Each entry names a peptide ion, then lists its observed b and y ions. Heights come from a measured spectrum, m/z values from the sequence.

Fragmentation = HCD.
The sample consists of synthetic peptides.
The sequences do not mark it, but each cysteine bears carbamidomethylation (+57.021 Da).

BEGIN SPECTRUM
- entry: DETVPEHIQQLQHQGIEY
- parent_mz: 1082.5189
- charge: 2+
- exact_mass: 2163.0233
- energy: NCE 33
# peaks
(182.081,2) "y1"
(245.077,67) "b2"
(311.124,3) "y2"
(346.124,100) "b3"
(424.208,2) "y3"
(445.193,6) "b4"
(589.278,1) "b10^2"
(609.288,11) "y5"
(746.347,33) "y6"
(747.378,21) "y12^2"
(778.379,7) "b13^2"
(808.347,16) "b7"
(842.408,12) "b14^2"
(860.426,32) "y14^2"
(870.919,17) "b15^2"
(874.405,5) "y7"
(909.960,4) "y15^2"
(921.431,10) "b8"
(927.461,7) "b16^2"
(987.489,6) "y8"
(991.982,5) "b17^2"
(1049.490,6) "b9"
(1115.548,4) "y9"
(1177.548,7) "b10"
(1243.607,6) "y10"
(1290.632,5) "b11"
(1356.691,4) "y11"
(1418.691,5) "b12"
(1493.750,2) "y12"
(1719.845,1) "y14"
END SPECTRUM

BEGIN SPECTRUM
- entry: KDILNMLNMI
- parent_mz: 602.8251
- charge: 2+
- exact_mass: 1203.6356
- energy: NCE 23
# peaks
(132.102,2) "y1"
(263.142,100) "y2"
(470.297,1) "b4"
(471.758,1) "b8^2"
(537.278,3) "b9^2"
(715.381,1) "b6"
(942.508,6) "b8"
(1073.548,3) "b9"
END SPECTRUM

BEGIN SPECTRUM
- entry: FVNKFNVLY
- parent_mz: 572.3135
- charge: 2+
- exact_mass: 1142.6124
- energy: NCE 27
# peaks
(182.081,39) "y1"
(247.144,14) "b2"
(295.165,26) "y2"
(361.187,7) "b3"
(375.700,10) "b6^2"
(425.235,15) "b7^2"
(481.777,2) "b8^2"
(489.282,5) "b4"
(498.779,1) "y8^2"
(636.350,3) "b5"
(655.345,1) "y5"
(750.393,28) "b6"
(783.440,2) "y6"
(849.462,100) "b7"
(897.483,27) "y7"
(962.546,21) "b8"
(996.551,3) "y8"
END SPECTRUM

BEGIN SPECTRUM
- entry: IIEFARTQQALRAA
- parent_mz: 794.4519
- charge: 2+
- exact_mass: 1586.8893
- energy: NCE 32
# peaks
(161.092,7) "y2"
(227.175,63) "b2"
(317.193,17) "y3"
(356.218,38) "b3"
(430.277,12) "y4"
(501.314,14) "y5"
(503.286,7) "b4"
(507.794,3) "y9^2"
(543.312,11) "y10^2"
(544.298,8) "b9^2"
(574.324,4) "b5"
(579.817,8) "b10^2"
(616.847,100) "y11^2"
(629.373,15) "y6"
(681.368,10) "y12^2"
(714.410,82) "b12^2"
(730.425,16) "b6"
(737.910,8) "y13^2"
(749.928,14) "b13^2"
(757.432,19) "y7"
(858.479,46) "y8"
(959.531,13) "b8"
(1087.589,14) "b9"
(1158.627,20) "b10"
(1271.711,11) "b11"
END SPECTRUM

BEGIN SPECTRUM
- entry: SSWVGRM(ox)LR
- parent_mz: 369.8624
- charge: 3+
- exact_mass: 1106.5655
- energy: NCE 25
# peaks
(175.071,15) "b2"
(175.119,7) "y1"
(288.203,2) "y2"
(296.173,1) "y4^2"
(324.684,17) "y5^2"
(361.151,1) "b3"
(374.218,53) "y6^2"
(467.258,100) "y7^2"
(510.774,36) "y8^2"
(648.361,1) "y5"
END SPECTRUM

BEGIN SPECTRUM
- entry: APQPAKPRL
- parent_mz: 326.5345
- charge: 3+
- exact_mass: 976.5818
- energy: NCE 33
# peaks
(132.102,1) "y1"
(169.097,8) "b2"
(193.132,6) "y3^2"
(257.179,1) "y4^2"
(288.203,4) "y2"
(292.698,1) "y5^2"
(297.156,2) "b3"
(341.224,20) "y6^2"
(385.256,89) "y3"
(394.208,6) "b4"
(453.780,1) "y8^2"
(513.351,15) "y4"
(584.388,29) "y5"
(681.441,100) "y6"
(809.499,3) "y7"
END SPECTRUM

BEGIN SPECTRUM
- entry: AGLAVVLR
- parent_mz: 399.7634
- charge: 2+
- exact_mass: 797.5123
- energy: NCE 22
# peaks
(129.066,4) "b2"
(175.119,4) "y1"
(242.150,35) "b3"
(243.674,1) "y4^2"
(279.192,2) "y5^2"
(288.203,7) "y2"
(313.187,21) "b4"
(335.734,19) "y6^2"
(364.245,2) "y7^2"
(387.271,41) "y3"
(412.255,7) "b5"
(486.340,78) "y4"
(511.324,1) "b6"
(557.377,100) "y5"
(624.408,1) "b7"
(670.461,8) "y6"
(727.482,10) "y7"
END SPECTRUM

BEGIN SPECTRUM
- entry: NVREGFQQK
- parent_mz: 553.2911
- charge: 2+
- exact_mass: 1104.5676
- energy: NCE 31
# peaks
(147.113,39) "y1"
(214.119,8) "b2"
(275.171,20) "y2"
(352.180,2) "b6^2"
(370.220,13) "b3"
(403.230,2) "y3"
(416.209,14) "b7^2"
(446.735,5) "y7^2"
(480.238,7) "b8^2"
(496.270,4) "y8^2"
(499.262,10) "b4"
(550.298,2) "y4"
(556.284,11) "b5"
(607.320,7) "y5"
(703.352,52) "b6"
(736.362,11) "y6"
(831.411,100) "b7"
(892.464,13) "y7"
(959.469,47) "b8"
END SPECTRUM

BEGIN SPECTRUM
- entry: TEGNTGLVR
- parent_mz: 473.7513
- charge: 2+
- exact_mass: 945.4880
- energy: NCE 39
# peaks
(175.119,37) "y1"
(231.098,25) "b2"
(274.187,9) "y2"
(288.119,3) "b3"
(387.271,4) "y3"
(444.293,26) "y4"
(545.341,17) "y5"
(659.383,13) "y6"
(716.405,100) "y7"
(845.448,10) "y8"
END SPECTRUM

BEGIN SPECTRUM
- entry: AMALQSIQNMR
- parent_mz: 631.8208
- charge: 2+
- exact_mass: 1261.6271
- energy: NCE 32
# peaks
(175.119,26) "y1"
(203.085,63) "b2"
(274.122,90) "b3"
(420.202,10) "y3"
(548.261,30) "y4"
(661.345,22) "y5"
(748.377,100) "y6"
(876.436,92) "y7"
(989.520,42) "y8"
(1060.557,42) "y9"
END SPECTRUM